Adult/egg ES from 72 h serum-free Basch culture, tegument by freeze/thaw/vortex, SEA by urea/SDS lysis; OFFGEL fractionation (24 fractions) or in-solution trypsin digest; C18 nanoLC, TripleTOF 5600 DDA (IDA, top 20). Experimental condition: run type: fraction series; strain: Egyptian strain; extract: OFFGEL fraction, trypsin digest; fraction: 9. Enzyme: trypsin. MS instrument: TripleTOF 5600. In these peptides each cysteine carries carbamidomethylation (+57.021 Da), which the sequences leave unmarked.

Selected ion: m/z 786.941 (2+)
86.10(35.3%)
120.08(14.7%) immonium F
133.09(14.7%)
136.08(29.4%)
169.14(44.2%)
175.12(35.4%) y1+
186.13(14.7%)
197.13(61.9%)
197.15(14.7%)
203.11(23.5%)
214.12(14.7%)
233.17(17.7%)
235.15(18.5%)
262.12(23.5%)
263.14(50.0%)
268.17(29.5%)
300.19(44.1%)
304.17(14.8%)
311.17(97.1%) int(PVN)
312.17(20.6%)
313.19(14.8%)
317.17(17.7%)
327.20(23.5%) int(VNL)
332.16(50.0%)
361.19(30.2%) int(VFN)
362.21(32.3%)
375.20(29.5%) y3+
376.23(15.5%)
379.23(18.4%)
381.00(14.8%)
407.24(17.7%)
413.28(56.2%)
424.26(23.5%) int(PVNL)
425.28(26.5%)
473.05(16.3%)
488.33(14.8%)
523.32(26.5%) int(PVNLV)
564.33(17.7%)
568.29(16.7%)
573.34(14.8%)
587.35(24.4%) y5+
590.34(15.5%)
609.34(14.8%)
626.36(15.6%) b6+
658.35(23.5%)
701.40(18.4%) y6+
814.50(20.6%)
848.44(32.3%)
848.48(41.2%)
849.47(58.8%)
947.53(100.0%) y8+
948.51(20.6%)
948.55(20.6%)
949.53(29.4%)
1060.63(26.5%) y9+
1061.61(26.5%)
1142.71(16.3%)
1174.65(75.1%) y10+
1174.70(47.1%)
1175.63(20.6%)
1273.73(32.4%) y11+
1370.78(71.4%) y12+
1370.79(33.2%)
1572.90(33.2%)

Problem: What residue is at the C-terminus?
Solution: Arginine, i.e. R.

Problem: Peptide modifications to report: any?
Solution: No, nothing to report.

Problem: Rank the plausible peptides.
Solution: TTPVNLVFNVIAER
Confidence: near certain

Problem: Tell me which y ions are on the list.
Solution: y1, y3, y5, y6, y8, y9, y10, y11 and y12.

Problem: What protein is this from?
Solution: Uncharacterized protein (MS3_00009712, A0A6A5DHL4), residues 49 to 62; the same sequence is also encoded elsewhere (other genes: 1).

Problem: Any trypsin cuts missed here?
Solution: It has none.